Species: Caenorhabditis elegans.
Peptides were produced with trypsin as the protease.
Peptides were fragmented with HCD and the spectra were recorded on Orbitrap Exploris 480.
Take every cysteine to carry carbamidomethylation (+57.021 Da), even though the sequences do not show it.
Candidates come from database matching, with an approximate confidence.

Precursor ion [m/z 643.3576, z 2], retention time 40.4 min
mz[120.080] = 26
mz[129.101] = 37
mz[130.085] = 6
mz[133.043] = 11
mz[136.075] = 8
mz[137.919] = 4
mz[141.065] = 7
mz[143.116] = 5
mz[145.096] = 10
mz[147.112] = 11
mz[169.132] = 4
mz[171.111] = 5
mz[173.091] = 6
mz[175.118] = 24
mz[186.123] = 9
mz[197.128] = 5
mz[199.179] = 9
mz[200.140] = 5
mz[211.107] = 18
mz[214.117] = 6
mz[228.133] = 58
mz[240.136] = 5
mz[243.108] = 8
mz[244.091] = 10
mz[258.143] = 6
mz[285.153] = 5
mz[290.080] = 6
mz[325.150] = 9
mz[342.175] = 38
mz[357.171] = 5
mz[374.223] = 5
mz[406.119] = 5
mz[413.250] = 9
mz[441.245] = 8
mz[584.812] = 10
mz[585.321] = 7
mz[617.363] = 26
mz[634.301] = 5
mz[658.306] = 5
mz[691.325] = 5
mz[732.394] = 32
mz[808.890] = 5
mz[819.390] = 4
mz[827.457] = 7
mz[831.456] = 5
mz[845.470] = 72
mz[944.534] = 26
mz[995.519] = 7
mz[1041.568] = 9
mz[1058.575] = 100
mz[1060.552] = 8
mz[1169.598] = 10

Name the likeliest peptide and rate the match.
VQNVLDSEIIR - 99%

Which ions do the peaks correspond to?
175.12 -> y1, 617.36 -> y5, 732.39 -> y6, 845.47 -> y7, 944.53 -> y8, 1058.58 -> y9, 228.13 -> b2, 342.18 -> b3, 441.25 -> b4, 827.46 -> y7-H2O, 1041.57 -> y9-NH3, 1169.60 -> y10-NH3, 584.81 -> y10-H2O++, 211.11 -> b2-NH3, 325.15 -> b3-NH3, 200.14 -> a2, 413.25 -> a4, 186.12 -> int(NV-CO), 214.12 -> int(NV), 243.11 -> int(QN)

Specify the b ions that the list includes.
b2, b3 and b4.